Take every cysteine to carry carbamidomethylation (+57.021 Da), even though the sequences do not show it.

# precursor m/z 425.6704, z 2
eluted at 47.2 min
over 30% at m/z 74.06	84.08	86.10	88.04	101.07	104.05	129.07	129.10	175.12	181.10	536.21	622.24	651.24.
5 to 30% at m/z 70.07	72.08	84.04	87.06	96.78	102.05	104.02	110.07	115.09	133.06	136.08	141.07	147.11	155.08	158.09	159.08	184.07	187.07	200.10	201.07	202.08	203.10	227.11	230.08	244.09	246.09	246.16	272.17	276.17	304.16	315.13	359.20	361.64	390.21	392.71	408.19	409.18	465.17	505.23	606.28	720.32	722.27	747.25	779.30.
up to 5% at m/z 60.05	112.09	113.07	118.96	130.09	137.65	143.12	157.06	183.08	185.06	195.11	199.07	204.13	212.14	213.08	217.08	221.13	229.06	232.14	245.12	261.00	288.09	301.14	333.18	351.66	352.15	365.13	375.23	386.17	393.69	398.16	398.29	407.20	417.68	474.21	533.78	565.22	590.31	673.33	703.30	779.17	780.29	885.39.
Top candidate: no peptide assigned
Precursor neutral mass: 849.326 Da

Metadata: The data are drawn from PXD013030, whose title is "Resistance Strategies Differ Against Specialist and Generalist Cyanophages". Conditions of this sample: organism: Synechococcus; treatment: cyanophage infection. Digested with trypsin. MS/MS on Q Exactive, fragmentation by HCD.